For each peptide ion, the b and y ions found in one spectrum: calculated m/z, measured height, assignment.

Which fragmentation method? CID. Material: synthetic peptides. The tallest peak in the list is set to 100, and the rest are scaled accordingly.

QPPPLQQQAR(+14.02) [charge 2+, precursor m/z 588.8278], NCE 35
189.135/3 "y1"|260.172/4 "y2"|388.230/9 "y3"|476.272/100 "y8++"|516.289/27 "y4"|
524.799/1 "y9++"|533.308/1 "b5"|644.347/19 "y5"|757.432/1 "y6"|854.484/6 "y7"|
951.537/8 "y8"

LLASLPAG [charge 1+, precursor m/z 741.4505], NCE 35
227.175/2 "b2"|244.129/11 "y3"|298.213/2 "b3"|357.213/8 "y4"|385.245/17 "b4"|
444.245/3 "y5"|498.329/100 "b5"|515.282/4 "y6"|595.381/3 "b6"|666.419/10 "b7"

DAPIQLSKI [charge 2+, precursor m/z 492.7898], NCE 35
187.071/6 "b2"|260.197/9 "y2"|284.124/2 "b3"|347.229/7 "y3"|397.208/8 "b4"|
399.758/100 "y7++"|427.243/49 "b8++"|435.276/7 "y8++"|460.313/7 "y4"|525.267/8 "b5"|
588.372/4 "y5"|638.351/14 "b6"|725.383/20 "b7"|798.508/15 "y7"|853.478/47 "b8"

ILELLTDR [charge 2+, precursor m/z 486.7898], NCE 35
175.119/2 "y1"|227.175/36 "b2"|290.146/7 "y2"|356.218/21 "b3"|373.706/2 "y6++"|
391.194/35 "y3"|430.248/2 "y7++"|469.302/21 "b4"|504.278/34 "y4"|582.386/19 "b5"|
617.362/33 "y5"|683.434/3 "b6"|746.404/100 "y6"|798.461/1 "b7"|859.488/6 "y7"

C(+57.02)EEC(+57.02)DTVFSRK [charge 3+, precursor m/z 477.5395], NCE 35
269.161/15 "y4++"|290.081/11 "b2"|303.214/2 "y2"|318.695/10 "y5++"|369.219/47 "y6++"|
390.246/20 "y3"|419.123/6 "b3"|426.732/9 "y7++"|506.748/21 "y8++"|537.314/89 "y4"|
571.269/100 "y9++"|579.154/3 "b4"|635.790/12 "y10++"|636.383/25 "y5"|642.753/3 "b10++"|
694.181/16 "b5"|737.430/4 "y6"|795.228/14 "b6"|894.297/3 "b7"

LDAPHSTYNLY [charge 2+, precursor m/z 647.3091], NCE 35
182.081/1 "y1"|229.118/1 "b2"|295.165/6 "y2"|361.677/3 "b7++"|409.208/2 "y3"|
443.209/3 "b8++"|449.209/7 "y7++"|497.735/2 "y8++"|500.230/28 "b9++"|533.254/8 "y9++"|
534.267/9 "b5"|556.772/100 "b10++"|572.271/4 "y4"|590.767/5 "y10++"|621.299/6 "b6"|
722.347/3 "b7"|885.410/5 "b8"|999.453/19 "b9"|1112.537/25 "b10"

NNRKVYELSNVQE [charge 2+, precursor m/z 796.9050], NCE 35
276.119/11 "y2"|375.187/6 "y3"|385.194/8 "b3"|489.230/9 "y4"|513.289/21 "b4"|
552.793/4 "b9++"|576.262/11 "y5"|604.812/4 "y10++"|609.815/12 "b10++"|612.358/53 "b5"|
659.349/28 "b11++"|682.862/18 "y11++"|689.346/25 "y6"|723.378/100 "b12++"|739.884/35 "y12++"|
775.421/50 "b6"|818.389/3 "y7"|904.464/46 "b7"|981.452/25 "y8"|1017.548/55 "b8"|
1080.521/2 "y9"|1104.580/19 "b9"|1208.616/10 "y10"|1218.623/13 "b10"|1317.691/39 "b11"|
1478.760/2 "y12"

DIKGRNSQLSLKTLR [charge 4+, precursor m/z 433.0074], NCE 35
175.119/3 "y1"|229.118/2 "b2"|288.203/2 "y2"|315.719/1 "y5++"|359.235/1 "y6++"|
367.200/1 "b10+++"|386.209/2 "b7++"|389.251/10 "y3"|404.895/100 "b11+++"|414.235/4 "b4"|
415.777/4 "y7++"|458.272/30 "y12+++"|479.806/1 "y8++"|500.970/81 "y13+++"|506.780/6 "b9++"|
517.346/4 "y4"|518.970/2 "b14+++"|523.322/2 "y9++"|538.665/3 "y14+++"|550.296/3 "b10++"|
580.343/1 "y10++"|630.430/1 "y5"|670.886/1 "b12++"

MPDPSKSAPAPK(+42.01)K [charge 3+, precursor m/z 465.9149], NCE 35
159.113/1 "y2++"|229.101/3 "b2"|291.684/26 "y5++"|327.203/1 "y6++"|344.127/7 "b3"|
407.692/18 "b8++"|414.271/11 "y3"|434.766/2 "y8++"|456.218/13 "b9++"|485.308/3 "y4"|
491.737/3 "b10++"|526.809/31 "y10++"|528.212/3 "b5"|540.263/2 "b11++"|582.361/30 "y5"|
584.322/24 "y11++"|625.316/2 "b12++"|632.848/100 "y12++"|653.398/1 "y6"|656.307/5 "b6"|
740.430/2 "y7"|743.339/2 "b7"|814.376/7 "b8"

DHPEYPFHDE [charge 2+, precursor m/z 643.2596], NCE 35
253.093/41 "b2"|263.087/2 "y2"|400.146/7 "y3"|479.188/4 "b4"|512.220/14 "b8++"|
517.217/13 "y8++"|547.215/1 "y4"|569.733/19 "b9++"|585.746/15 "y9++"|739.305/1 "b6"|
807.331/9 "y6"|886.373/14 "b7"|936.373/2 "y7"|1023.432/3 "b8"|1033.426/100 "y8"

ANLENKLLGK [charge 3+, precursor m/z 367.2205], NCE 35
147.113/4 "y1"|159.113/1 "y3++"|186.087/7 "b2"|204.134/26 "y2"|215.655/2 "y4++"|
299.171/2 "b3"|317.218/55 "y3"|335.680/15 "b6++"|336.724/6 "y6++"|392.222/24 "b7++"|
401.245/2 "y7++"|428.214/3 "b4"|430.302/21 "y4"|448.764/100 "b8++"|457.787/63 "y8++"|
477.274/1 "b9++"|514.809/10 "y9++"|670.352/4 "b6"|672.440/1 "y6"|783.436/4 "b7"

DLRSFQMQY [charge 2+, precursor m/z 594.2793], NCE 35
182.081/7 "y1"|229.118/2 "b2"|310.140/9 "y2"|385.219/17 "b3"|439.713/13 "b7++"|
441.180/20 "y3"|472.251/2 "b4"|480.224/1 "y7++"|503.742/100 "b8++"|569.239/5 "y4"|
619.320/10 "b5"|716.307/1 "y5"|747.378/35 "b6"|803.339/10 "y6"|878.419/25 "b7"|
959.440/3 "y7"|1006.477/26 "b8"

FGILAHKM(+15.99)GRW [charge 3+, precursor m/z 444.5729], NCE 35
205.097/18 "y1"|318.181/6 "b3"|347.179/7 "y5++"|361.198/1 "y2"|384.232/3 "b7++"|
415.708/13 "y6++"|418.220/4 "y3"|431.265/30 "b4"|451.227/9 "y7++"|502.302/2 "b5"|
507.769/53 "y8++"|564.311/49 "y9++"|565.255/100 "y4"|592.821/78 "y10++"|639.361/2 "b6"|
693.350/3 "y5"